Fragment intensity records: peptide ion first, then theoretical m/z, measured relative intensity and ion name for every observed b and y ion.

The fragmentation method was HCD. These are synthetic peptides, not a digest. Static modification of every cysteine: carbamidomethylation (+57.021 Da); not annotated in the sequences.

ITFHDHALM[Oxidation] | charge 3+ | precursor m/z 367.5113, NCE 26
(166.053,88.9) <y1>
(215.139,22.2) <b2>
(279.137,20.8) <y2>
(350.174,5.6) <y3>
(370.163,44.4) <y6 2+>
(376.180,23.6) <b6 2+>
(411.698,90.3) <b7 2+>
(443.697,30.6) <y7 2+>
(468.240,5.6) <b8 2+>
(487.233,5.6) <y4>
(494.221,100.0) <y8 2+>
(602.260,13.9) <y5>
(614.293,2.8) <b5>
(739.319,36.1) <y6>
(751.352,8.3) <b6>
(822.389,37.5) <b7>
(886.388,1.4) <y7>

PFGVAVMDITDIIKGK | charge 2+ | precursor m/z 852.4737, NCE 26
(204.134,28.6) <y2>
(245.128,28.6) <b2>
(302.150,42.8) <b3>
(332.229,28.6) <y3>
(401.218,71.4) <b4>
(472.255,57.1) <b5>
(558.397,14.3) <y5>
(571.324,71.4) <b6>
(702.364,14.3) <b7>
(730.413,42.8) <y14 2+>
(774.472,14.3) <y7>
(803.947,28.6) <y15 2+>
(817.391,14.3) <b8>
(887.556,28.6) <y8>
(1002.583,42.8) <y9>
(1133.623,100.0) <y10>
(1146.550,14.3) <b11>
(1232.692,57.1) <y11>
(1303.729,85.7) <y12>
(1459.819,28.6) <y14>

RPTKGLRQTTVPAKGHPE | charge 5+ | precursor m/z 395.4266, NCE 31
(148.060,5.0) <y1>
(245.113,100.0) <y2>
(254.161,38.0) <b2>
(270.508,1.0) <b7 3+>
(270.666,2.0) <b5 2+>
(284.148,1.0) <y5 2+>
(346.877,4.0) <b9 3+>
(355.209,10.0) <b3>
(368.193,27.0) <y7 2+>
(380.560,12.0) <b10 3+>
(382.172,3.0) <y3>
(405.259,2.0) <b7 2+>
(413.582,2.0) <b11 3+>
(417.727,1.0) <y8 2+>
(439.194,8.0) <y4>
(469.288,1.0) <b8 2+>
(483.304,2.0) <b4>
(497.607,4.0) <y14 3+>
(519.812,3.0) <b9 2+>
(540.325,2.0) <b5>
(567.289,7.0) <y5>
(570.336,18.0) <b10 2+>
(619.870,13.0) <b11 2+>
(638.326,5.0) <y6>
(735.378,11.0) <y7>

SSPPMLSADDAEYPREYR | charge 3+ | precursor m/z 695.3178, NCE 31
(175.071,5.9) <b2>
(175.119,5.9) <y1>
(338.182,29.4) <y2>
(442.225,17.6) <y6 2+>
(542.265,35.3) <y8 2+>
(599.778,17.6) <y9 2+>
(623.326,2.9) <y4>
(657.291,5.9) <y10 2+>
(692.810,14.7) <y11 2+>
(736.326,50.0) <y12 2+>
(792.868,52.9) <y13 2+>
(858.388,32.4) <y14 2+>
(906.915,100.0) <y15 2+>
(955.441,17.6) <y16 2+>

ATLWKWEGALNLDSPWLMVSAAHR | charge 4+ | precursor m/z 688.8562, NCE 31
(173.092,25.0) <b2>
(175.119,26.0) <y1>
(271.146,3.0) <y5 2+>
(286.176,3.0) <b3>
(312.178,13.0) <y2>
(320.680,4.0) <y6 2+>
(383.215,16.0) <y3>
(386.200,5.0) <y7 2+>
(389.875,3.0) <y10 3+>
(442.742,3.0) <y8 2+>
(454.252,28.0) <y4>
(472.255,11.0) <b4>
(486.751,5.0) <b8 2+>
(522.269,7.0) <b9 2+>
(535.782,3.0) <y9 2+>
(541.284,94.0) <y5>
(578.811,3.0) <b10 2+>
(584.308,65.0) <y10 2+>
(613.317,2.0) <y17 3+>
(627.824,33.0) <y11 2+>
(635.833,3.0) <b11 2+>
(640.353,74.0) <y6>
(685.338,34.0) <y12 2+>
(692.375,7.0) <b12 2+>
(718.358,2.0) <y19 3+>
(741.880,13.0) <y13 2+>
(771.393,100.0) <y7>
(786.430,8.0) <b6>
(793.404,4.0) <b14 2+>
(798.901,16.0) <y14 2+>
(855.443,5.0) <y15 2+>
(884.477,51.0) <y8>
(890.962,2.0) <y16 2+>
(915.472,8.0) <b7>
(919.473,4.0) <y17 2+>
(972.494,10.0) <b8>
(983.994,3.0) <y18 2+>
(1043.531,32.0) <b9>
(1070.556,16.0) <y9>
(1156.615,6.0) <b10>
(1167.609,27.0) <y10>
(1254.641,11.0) <y11>
(1270.658,5.0) <b11>
(1369.668,9.0) <y12>

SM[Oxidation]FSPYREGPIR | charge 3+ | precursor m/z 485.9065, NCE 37
(175.119,35.0) <y1>
(235.075,15.0) <b2>
(364.214,3.0) <y6 2+>
(382.143,1.0) <b3>
(385.256,4.0) <y3>
(442.277,22.0) <y4>
(445.746,5.0) <y7 2+>
(494.272,45.0) <y8 2+>
(537.788,48.0) <y9 2+>
(571.320,12.0) <y5>
(611.322,100.0) <y10 2+>

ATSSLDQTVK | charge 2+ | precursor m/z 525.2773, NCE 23
(147.113,7.0) <y1>
(173.092,39.0) <b2>
(246.181,2.0) <y2>
(347.156,2.0) <b4>
(347.229,3.0) <y3>
(352.203,2.0) <y6 2+>
(395.719,1.0) <y7 2+>
(439.235,18.0) <y8 2+>
(460.240,2.0) <b5>
(475.287,4.0) <y4>
(489.759,14.0) <y9 2+>
(575.267,1.0) <b6>
(590.314,26.0) <y5>
(703.398,21.0) <y6>
(790.430,30.0) <y7>
(877.463,100.0) <y8>
(903.442,1.0) <b9>
(978.510,4.0) <y9>

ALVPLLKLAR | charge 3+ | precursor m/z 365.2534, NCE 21
(185.128,16.0) <b2>
(284.197,1.0) <b3>
(357.255,3.0) <y6 2+>
(359.240,3.0) <y3>
(405.782,95.0) <y7 2+>
(455.316,100.0) <y8 2+>
(487.335,5.0) <y4>
(511.858,10.0) <y9 2+>
(600.419,9.0) <y5>
(713.503,6.0) <y6>
(810.556,6.0) <y7>

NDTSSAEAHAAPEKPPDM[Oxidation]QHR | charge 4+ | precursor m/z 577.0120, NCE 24
(175.119,2.0) <y1>
(230.077,35.0) <b2>
(331.125,8.0) <b3>
(418.157,1.0) <b4>
(448.706,14.0) <y7 2+>
(510.581,3.0) <y13 3+>
(512.753,1.0) <y8 2+>
(534.260,7.0) <y14 3+>
(535.250,2.0) <b16 3+>
(576.749,20.0) <b12 2+>
(577.275,37.0) <y9 2+>
(587.272,2.0) <y4>
(600.953,16.0) <y16 3+>
(625.801,15.0) <y10 2+>
(629.964,41.0) <y17 3+>
(658.974,74.0) <y18 3+>
(661.320,8.0) <y11 2+>
(692.657,100.0) <y19 3+>
(696.838,9.0) <y12 2+>
(730.999,22.0) <y20 3+>
(765.368,5.0) <y13 2+>
(799.352,2.0) <y6>
(896.404,3.0) <y7>
(900.926,1.0) <y16 2+>
(944.442,2.0) <y17 2+>